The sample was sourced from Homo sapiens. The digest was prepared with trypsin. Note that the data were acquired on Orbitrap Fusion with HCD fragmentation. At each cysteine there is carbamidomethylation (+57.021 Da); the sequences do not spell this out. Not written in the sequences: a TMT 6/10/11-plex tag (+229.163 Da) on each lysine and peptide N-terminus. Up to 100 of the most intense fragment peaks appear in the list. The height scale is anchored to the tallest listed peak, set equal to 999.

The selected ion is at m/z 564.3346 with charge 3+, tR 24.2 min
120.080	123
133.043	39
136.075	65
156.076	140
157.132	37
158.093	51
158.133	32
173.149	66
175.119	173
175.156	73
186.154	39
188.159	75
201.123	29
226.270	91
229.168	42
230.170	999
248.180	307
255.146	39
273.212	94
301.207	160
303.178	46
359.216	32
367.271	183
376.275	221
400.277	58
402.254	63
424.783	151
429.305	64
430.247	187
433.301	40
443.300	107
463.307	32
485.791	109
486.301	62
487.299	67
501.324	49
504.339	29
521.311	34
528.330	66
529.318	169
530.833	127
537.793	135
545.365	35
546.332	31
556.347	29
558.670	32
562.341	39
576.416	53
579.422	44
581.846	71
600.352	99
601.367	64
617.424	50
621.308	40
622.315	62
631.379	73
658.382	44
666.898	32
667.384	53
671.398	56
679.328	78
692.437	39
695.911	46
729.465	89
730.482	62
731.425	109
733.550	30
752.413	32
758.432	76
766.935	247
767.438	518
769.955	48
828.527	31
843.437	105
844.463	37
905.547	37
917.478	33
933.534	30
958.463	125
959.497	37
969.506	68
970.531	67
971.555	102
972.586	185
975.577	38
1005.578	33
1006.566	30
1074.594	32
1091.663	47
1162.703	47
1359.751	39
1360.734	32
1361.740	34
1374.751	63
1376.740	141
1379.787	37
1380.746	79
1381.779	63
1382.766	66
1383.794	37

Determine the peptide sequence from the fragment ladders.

Taking the precursor at m/z 564.3346 with its charge of 3+, we get a neutral mass of 1689.982 Da.

The y ions, taken from the C-terminus, build up from water plus a proton (19.018):
y1 376.275: +357.257 = K(+229.16)
y ion 1091.663: +715.388 = a gap (residues unknown)
y ion 1162.703: +71.040 = A
Subtracting the last y ion from MH+: 528.29 = a gap (residues unknown)

Take a proton (1.007) as the start and read the b series from the N-terminus:
b1 301.207: +300.200 = A with the terminal +229.16
b2 430.247: +129.040 = E
b3 529.318: +99.071 = V
b4 600.352: +71.034 = A
b5 671.398: +71.046 = A
b7 843.437: +172.039 = tentatively D + G, order unknown
b8 958.463: +115.026 = D
MH+ less water exceeds the last b ion by 714.52, corresponding to perhaps K(+229.16) + K(+229.16)

Given the precursor mass, the b ion at 958.463 and the y ion at 376.275 break bonds that are 357.26 apart: K(+229.16)

Combined: AEVAA{172.039}DKK. These steps give only the mass of each gap.

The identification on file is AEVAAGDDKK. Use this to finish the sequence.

- GD: calculated 172.048, observed 172.039
Peptide mass: 1689.987 Da (calculated).

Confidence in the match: secure
Peaks accounted for: 230.170 is cleaved tag; 273.212 is a1; 301.207 is b1; 367.271 is y2²⁺; 376.275 is y1; 402.254 is a2; 424.783 is y3²⁺; 430.247 is b2; 501.324 is a3; 529.318 is b3; 546.332 is y6²⁺; 558.670 is precursor-NH3³⁺; 581.846 is y7²⁺; 600.352 is b4; 631.379 is y8²⁺; 671.398 is b5; 695.911 is y9²⁺; 843.437 is b7; 958.463 is b8; 1091.663 is y6; 1162.703 is y7